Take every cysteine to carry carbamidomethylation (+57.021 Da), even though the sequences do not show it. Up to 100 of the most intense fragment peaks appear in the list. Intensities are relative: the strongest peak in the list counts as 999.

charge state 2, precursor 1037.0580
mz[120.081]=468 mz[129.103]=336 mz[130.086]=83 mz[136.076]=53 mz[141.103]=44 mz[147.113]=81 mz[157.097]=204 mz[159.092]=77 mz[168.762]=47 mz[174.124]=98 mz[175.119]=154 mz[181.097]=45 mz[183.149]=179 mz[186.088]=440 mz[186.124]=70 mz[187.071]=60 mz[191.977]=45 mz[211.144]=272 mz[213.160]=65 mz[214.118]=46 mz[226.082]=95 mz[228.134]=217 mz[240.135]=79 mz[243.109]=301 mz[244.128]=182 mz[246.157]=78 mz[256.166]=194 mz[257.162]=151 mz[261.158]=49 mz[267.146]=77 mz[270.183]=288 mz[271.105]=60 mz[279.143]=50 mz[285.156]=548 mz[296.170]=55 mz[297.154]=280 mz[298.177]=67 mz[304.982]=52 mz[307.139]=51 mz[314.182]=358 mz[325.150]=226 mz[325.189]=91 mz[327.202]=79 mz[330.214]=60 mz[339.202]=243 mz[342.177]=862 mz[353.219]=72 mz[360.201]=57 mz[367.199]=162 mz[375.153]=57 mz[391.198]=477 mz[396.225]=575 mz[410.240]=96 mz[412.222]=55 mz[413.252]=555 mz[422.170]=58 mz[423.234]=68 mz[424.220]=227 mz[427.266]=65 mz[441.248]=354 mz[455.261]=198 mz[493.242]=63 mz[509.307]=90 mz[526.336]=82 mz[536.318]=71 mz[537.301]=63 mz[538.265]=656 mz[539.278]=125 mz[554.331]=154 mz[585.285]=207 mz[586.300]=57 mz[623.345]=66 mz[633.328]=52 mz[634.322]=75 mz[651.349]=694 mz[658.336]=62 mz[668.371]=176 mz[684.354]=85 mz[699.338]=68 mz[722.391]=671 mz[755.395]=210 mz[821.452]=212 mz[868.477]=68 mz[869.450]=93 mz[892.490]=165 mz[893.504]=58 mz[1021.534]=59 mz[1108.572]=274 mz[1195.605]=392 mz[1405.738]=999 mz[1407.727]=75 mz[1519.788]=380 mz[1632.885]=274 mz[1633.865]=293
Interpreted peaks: y13 1405.74, b4 342.18, y5 651.35, y6 722.39, y4 538.27, a5 413.25, b3 285.16, y3 391.20, imm. F 120.08, int GQ 186.09, y11 1195.61, y14 1519.79, a4 314.18, b5 441.25, a2 129.10, int GQG 243.11, int GVI 270.18, y15 1632.89, y10 1108.57, int PL 211.14, b5-NH3 424.22, b4-NH3 325.15, int IN 228.13, y7 821.45, int PLSSEA 585.29, b2 157.10, y2 244.13, int PL-CO 183.15, b7 668.37, y8 892.49, b6 554.33, a3 257.16, int INP 325.19, y1-NH3 130.09, a6 526.34, y1 147.11, int VIN 327.20, b3-H2O 267.15, y5-NH3 634.32, b6-H2O 536.32, b5-H2O 423.23, int PLS 298.18, int VI 213.16, b6-NH3 537.30, y9 1021.53, int SSEA 375.15, int NPLS 412.22, int LF 261.16
Possible identities:
- VGQGVINPLSSEAVALFFN(-nh3)K | 70%
- something else | 30%

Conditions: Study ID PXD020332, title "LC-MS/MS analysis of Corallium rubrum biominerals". Sample from Corallium rubrum. Sample conditions: material: sclerites; extract: insoluble organic matrix (acetic acid insoluble); setting: aquarium-cultured colonies, 18 °C seawater. The proteins underwent trypsin digestion. Mass spectrometer used: Q Exactive HF.